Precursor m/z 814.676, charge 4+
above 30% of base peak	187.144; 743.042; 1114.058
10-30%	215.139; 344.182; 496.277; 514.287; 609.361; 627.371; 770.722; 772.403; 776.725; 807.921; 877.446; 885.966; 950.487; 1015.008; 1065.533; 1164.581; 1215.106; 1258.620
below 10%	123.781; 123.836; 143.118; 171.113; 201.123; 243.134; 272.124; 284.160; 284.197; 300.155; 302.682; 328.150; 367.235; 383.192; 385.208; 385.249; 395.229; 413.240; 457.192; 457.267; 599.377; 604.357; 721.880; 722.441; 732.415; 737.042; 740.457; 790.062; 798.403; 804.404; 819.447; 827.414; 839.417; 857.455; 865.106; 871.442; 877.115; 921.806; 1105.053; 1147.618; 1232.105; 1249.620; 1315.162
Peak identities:
y5: 604.357
y5++: 302.682
y7: 732.415
y8: 819.447
y12: 1147.618
y15++: 721.880
y16++: 772.403
y17++: 807.921
y18++: 857.455
y19++: 885.966
y20++: 950.487
y21++: 1015.008
y22++: 1065.533
y23++: 1114.058
y23+++: 743.042
y24++: 1164.581
y24+++: 776.725
y25++: 1215.106
y26++: 1258.620
y26+++: 839.417
y27++: 1315.162
y27+++: 877.115
b2: 215.139
b3: 344.182
b4: 457.267
b5: 514.287
b6: 627.371
b7: 740.457
y19-NH3++: 877.446
y23-H2O++: 1105.053
y26-H2O++: 1249.620
b5-H2O: 496.277
b6-H2O: 609.361
b7-H2O: 722.441
a2: 187.144
a6: 599.377
internal LG-CO: 143.118
internal LG: 171.113
internal IS: 201.123
internal IE: 243.134
internal LGI: 284.197
internal ELG: 300.155
internal PTE: 328.150
internal IELG: 413.240
internal PTEE: 457.192
Peptide: TIELGIISTTPTEEGVATTGHGTGLSGAPGFRK
Confidence: 0.99
Formula: C141H231N39O49
Neutral mass: 3254.675 Da
Stretches of unproven order: T1-I2, T19-H21, G22-L25, G27-A28, P29-K33

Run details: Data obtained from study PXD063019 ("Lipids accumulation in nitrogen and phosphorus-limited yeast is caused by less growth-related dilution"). The study's record names Yarrowia lipolytica and Rhodotorula toruloides. The digestion used trypsin. Precursor fragmentation: HCD.